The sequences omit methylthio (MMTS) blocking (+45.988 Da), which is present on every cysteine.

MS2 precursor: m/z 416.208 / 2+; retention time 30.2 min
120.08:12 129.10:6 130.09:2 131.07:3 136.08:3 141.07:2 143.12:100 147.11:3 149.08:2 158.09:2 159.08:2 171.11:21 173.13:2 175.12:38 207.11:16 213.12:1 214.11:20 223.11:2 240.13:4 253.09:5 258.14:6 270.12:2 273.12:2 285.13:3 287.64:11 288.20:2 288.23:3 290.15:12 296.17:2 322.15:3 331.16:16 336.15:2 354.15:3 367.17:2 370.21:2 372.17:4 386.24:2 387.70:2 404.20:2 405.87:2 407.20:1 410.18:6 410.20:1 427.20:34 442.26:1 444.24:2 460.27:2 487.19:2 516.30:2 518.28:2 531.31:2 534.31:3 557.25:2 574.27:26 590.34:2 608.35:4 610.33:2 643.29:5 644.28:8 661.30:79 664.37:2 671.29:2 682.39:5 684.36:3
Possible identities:
1) GLSFHDR: 0.99
Theoretical neutral mass: 830.4035 Da
Matched intensity: 78%
Bonds covered: 6 of 6
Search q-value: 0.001
Observed mass: 830.401 Da
Order not shown by the fragments: none
Annotation: imm F 120.08 | a2 143.12 | y1-NH3 158.09 | b2 171.11 | y1 175.12 | b3-H2O 240.13 | internal HD 253.09 | b3 258.14 | y2-NH3 273.12 | internal FH 285.13 | y4²⁺ 287.64 | y2 290.15 | y5-H2O²⁺ 322.15 | y5²⁺ 331.16 | internal SFH-H2O 354.15 | internal SFH 372.17 | y6²⁺ 387.70 | precursor-H2O²⁺ 407.20 | y3-NH3 410.18 | y3 427.20 | internal SFHD 487.19 | y4-NH3 557.25 | y4 574.27 | y5-H2O 643.29 | y5-NH3 644.28 | y5 661.30

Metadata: This one is from Marchantia polymorpha. Digestion protease: trypsin. Instrument: Orbitrap Exploris 480; fragmentation: HCD.